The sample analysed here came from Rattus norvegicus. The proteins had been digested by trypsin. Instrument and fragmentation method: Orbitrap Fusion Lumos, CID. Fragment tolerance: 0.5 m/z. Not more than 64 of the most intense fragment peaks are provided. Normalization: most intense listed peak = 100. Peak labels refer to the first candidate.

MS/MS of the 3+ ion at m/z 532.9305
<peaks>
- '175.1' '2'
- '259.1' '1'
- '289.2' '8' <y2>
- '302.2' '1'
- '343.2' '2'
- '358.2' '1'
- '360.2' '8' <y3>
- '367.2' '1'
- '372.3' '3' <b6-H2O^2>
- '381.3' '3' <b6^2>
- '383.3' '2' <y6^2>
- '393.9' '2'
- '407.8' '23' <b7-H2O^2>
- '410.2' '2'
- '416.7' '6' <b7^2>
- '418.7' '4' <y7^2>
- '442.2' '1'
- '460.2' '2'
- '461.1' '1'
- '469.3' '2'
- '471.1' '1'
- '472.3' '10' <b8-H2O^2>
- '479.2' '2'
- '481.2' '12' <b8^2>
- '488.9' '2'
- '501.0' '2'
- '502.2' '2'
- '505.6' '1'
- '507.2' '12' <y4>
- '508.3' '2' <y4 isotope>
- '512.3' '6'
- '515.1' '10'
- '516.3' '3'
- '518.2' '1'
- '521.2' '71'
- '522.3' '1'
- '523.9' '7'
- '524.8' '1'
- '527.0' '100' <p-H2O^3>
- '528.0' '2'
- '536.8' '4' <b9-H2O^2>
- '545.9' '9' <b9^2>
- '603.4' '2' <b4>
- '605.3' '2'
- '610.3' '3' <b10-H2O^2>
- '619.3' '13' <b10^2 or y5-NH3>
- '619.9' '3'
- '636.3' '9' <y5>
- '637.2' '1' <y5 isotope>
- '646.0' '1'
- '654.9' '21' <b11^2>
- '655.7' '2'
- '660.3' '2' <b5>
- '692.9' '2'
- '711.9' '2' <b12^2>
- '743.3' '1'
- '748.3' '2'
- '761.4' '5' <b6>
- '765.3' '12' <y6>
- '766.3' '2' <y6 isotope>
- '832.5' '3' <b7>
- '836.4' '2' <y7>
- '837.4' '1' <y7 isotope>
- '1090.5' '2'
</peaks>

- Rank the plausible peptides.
  [+229.1629]-GSQTGTAEEFANR (confidence 99%)